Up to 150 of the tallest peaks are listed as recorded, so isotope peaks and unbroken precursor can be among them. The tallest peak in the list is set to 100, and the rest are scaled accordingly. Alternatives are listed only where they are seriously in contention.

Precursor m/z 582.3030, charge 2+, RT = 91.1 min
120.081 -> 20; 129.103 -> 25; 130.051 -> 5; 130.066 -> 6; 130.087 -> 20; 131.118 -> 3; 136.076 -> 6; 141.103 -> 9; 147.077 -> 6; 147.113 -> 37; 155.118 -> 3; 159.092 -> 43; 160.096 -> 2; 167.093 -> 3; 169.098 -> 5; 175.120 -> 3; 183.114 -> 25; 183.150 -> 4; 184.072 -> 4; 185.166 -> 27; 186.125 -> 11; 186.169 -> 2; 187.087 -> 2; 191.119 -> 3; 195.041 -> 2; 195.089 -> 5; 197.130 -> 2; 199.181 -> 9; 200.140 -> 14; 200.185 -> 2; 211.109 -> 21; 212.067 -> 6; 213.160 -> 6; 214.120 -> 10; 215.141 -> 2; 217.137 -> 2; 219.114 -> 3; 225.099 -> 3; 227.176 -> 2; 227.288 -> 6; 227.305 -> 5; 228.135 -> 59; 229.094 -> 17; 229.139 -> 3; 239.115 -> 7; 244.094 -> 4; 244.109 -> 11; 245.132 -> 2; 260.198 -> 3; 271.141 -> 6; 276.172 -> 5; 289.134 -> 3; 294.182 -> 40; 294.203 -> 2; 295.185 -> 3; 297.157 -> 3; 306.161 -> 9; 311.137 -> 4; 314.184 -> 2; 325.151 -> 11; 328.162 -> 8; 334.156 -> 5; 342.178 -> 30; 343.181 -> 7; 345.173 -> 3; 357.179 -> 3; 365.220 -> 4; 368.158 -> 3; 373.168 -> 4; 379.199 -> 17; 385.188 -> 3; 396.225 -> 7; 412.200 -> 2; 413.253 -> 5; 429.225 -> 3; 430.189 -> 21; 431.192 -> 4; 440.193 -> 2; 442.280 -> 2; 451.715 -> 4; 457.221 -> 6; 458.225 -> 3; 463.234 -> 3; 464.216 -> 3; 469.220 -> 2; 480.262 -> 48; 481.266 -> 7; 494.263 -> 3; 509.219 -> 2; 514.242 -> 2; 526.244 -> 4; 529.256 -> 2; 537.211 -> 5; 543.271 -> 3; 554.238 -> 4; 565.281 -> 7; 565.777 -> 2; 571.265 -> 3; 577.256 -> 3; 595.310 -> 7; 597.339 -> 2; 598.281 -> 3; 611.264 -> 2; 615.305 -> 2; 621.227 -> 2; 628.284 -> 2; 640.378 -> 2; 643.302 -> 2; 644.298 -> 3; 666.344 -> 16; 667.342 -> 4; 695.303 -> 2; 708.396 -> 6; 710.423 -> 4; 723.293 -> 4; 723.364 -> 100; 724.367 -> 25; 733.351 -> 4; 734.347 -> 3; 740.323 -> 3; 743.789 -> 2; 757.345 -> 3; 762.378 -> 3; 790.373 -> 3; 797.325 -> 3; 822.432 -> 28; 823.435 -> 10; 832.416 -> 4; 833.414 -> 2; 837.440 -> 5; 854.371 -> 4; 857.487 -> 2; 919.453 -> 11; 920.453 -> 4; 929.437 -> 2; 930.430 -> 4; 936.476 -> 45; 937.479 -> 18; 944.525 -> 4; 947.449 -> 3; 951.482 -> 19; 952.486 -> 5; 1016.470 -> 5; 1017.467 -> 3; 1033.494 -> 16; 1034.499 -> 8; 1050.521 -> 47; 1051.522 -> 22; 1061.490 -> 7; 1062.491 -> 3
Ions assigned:
147.11  y1
294.18  y2
480.26  y3
666.34  y4
723.36  y5
822.43  y6
936.48  y7
1050.52  y8
228.14  b2
342.18  b3
129.10  y1-H2O
130.09  y1-NH3
276.17  y2-H2O
463.23  y3-NH3
919.45  y7-NH3
1033.49  y8-NH3
211.11  b2-NH3
325.15  b3-NH3
200.14  a2
314.18  a3
186.13  int(NV-CO)
214.12  int(NV)
229.09  int(NN)
244.11  int(GW)
271.14  int(NVG)
306.16  int(WF-CO)
328.16  int(NNV)
334.16  int(WF)
343.18  int(VGW)
345.17  int(WW-CO)
373.17  int(WW)
430.19  int(GWW)
457.22  int(NVGW)
529.26  int(VGWW)
577.26  int(GWWF)
120.08  immonium F
159.09  immonium W
160.10  immonium W iso1
229.14  b2 iso1
295.19  y2 iso1
431.19  int(GWW) iso1
458.23  int(NVGW) iso1
481.27  y3 iso1
667.34  y4 iso1
724.37  y5 iso1
823.44  y6 iso1
920.45  y7-NH3 iso1
937.48  y7 iso1
1034.50  y8-NH3 iso1
1051.52  y8 iso1
Candidates:
  INNVGWWFK	99%
Molecular formula: C58H78N14O12; Bonds covered: 8 of 8; Protein's organism: Arabidopsis thaliana; Measured neutral mass: 1162.591 Da; Stretches of unproven order: none

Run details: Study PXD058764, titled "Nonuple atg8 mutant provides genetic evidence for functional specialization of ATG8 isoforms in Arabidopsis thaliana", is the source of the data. Sample organism: Arabidopsis thaliana. The sample: strain: Col-0; material: seedlings, 7-day-old; extract: streptavidin pull-down of biotinylated proteins, on-bead trypsin digest. Digestion was done with trypsin. Instrument used: Orbitrap Exploris 480. Fragmentation used: HCD.